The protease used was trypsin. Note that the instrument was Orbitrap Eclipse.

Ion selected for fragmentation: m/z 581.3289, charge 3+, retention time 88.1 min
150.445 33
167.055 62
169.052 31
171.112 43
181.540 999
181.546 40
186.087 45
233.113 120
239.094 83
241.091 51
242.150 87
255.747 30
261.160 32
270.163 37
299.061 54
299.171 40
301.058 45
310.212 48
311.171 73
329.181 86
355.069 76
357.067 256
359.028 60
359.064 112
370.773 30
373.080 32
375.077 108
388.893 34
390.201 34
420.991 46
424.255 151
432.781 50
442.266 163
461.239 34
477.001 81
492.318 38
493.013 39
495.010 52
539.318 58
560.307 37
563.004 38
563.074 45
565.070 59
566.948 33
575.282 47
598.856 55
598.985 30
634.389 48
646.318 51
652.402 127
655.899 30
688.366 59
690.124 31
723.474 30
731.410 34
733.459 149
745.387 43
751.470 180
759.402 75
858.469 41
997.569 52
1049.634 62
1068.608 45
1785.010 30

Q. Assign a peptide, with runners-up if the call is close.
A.
  IQSIPLVIGQFLEAVD | 99%

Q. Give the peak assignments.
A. [(233.11, "y(2)"), (242.15, "b(2)"), (299.17, "internal-IGQ"), (310.21, "internal-PLV"), (311.17, "b(3)-H2O"), (329.18, "b(3)"), (390.20, "internal-FLE"), (424.26, "b(4)-H2O"), (442.27, "b(4)"), (461.24, "internal-FLEA"), (539.32, "b(5)"), (634.39, "b(6)-H2O"), (652.40, "b(6)"), (723.47, "a(7)"), (733.46, "b(7)-H2O"), (751.47, "b(7)"), (1049.63, "b(10)")]

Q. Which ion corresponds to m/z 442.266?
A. At m/z 442.266 the ion is b(4), which denotes the first 4 residues (IQSI), charge 1+.